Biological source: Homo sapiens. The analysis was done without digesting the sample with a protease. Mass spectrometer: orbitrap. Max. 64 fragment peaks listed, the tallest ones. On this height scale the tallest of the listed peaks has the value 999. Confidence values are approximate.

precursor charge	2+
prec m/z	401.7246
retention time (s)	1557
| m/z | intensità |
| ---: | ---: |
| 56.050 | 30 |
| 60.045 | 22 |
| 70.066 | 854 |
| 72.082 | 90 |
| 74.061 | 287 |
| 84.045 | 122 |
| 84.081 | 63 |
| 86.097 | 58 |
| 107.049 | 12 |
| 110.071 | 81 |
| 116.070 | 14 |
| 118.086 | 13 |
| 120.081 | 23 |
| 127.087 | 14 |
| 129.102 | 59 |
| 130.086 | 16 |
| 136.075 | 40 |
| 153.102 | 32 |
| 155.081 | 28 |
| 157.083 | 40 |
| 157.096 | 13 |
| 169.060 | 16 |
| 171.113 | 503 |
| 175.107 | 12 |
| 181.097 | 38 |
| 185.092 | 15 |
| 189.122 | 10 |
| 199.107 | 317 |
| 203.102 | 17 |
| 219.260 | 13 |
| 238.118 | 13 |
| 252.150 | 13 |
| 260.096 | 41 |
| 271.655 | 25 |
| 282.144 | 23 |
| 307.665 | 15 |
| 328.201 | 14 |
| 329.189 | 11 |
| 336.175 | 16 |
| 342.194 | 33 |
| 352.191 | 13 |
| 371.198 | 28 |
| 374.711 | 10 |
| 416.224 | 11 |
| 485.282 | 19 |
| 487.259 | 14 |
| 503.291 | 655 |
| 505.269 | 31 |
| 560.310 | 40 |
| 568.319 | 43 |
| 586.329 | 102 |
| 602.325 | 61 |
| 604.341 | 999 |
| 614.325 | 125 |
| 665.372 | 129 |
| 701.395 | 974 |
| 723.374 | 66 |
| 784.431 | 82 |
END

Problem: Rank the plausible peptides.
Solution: TPTTGRAV (99%)

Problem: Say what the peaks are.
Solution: {"70.066": "imm P", "72.082": "imm V", "74.061": "a(1)", "118.086": "y(1)", "171.113": "a(2)", "175.107": "int. TT-CO", "181.097": "b(2)-H2O", "185.092": "int. TT-H2O", "189.122": "y(2)", "199.107": "b(2)", "203.102": "int. TT", "252.150": "y(5)++", "282.144": "b(3)-H2O", "307.665": "b(6)++", "328.201": "y(3)-NH3", "342.194": "y(7)-H2O++", "416.224": "int. TTGR", "485.282": "y(5)-H2O", "503.291": "y(5)", "586.329": "y(6)-H2O", "604.341": "y(6)", "614.325": "b(6)", "701.395": "y(7)"}

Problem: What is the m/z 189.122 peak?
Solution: You are looking at y(2) at m/z 189.122, which corresponds to the last 2 residues (AV), charge 1+.

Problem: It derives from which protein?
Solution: tRNA (guanine(6)-N(2))-methyltransferase THUMP3 (THUMPD3, Q9BV44), residues 435 to 442.